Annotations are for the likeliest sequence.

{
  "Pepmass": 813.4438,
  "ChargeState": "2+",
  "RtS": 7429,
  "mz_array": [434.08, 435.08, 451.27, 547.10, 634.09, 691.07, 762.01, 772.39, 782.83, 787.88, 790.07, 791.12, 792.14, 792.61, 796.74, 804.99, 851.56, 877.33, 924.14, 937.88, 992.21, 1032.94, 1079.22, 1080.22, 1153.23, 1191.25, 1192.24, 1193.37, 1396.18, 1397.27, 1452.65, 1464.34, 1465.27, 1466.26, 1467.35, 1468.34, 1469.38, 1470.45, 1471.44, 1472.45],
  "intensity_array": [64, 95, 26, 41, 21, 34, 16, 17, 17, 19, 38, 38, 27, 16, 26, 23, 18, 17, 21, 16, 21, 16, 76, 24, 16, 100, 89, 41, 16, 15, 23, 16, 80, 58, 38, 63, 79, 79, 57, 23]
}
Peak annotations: 1191.25 -> b9 | 435.08 -> y3 | 1079.22 -> y10 | 434.08 -> b1 | 547.10 -> b2 | 790.07 -> b5 | 691.07 -> b4 | 1080.22 -> y10 iso1 | 804.99 -> precursor-NH3 2+ | 634.09 -> b3 | 992.21 -> y9 | 762.01 -> a5
Best match: [+304.2071]-EISGVTNADFLR (99%)
PTMs: a TMTpro tag on the N-terminus
Theoretical neutral mass: 1624.8745 Da
Measured neutral mass: 1624.873 Da
Termini: one end was not made by the enzyme
Order not shown by the fragments: T6-D9, F10-R12

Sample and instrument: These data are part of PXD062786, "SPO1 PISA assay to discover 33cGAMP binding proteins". The sample comes from Bacillus phage SPO1. Recorded for this sample: material: phage-infected cell lysate; extract: soluble protein after heat treatment (PISA); multiplexed conditions: buffer control, 3′3′-cGAMP 200 µM, 3′3′-cGG 200 µM; heat gradient 48–58 °C. The peptides come from proteins digested with trypsin. Fragment spectra were generated by CID and measured on Orbitrap Eclipse. Expect fragment mass errors of up to 0.5 m/z.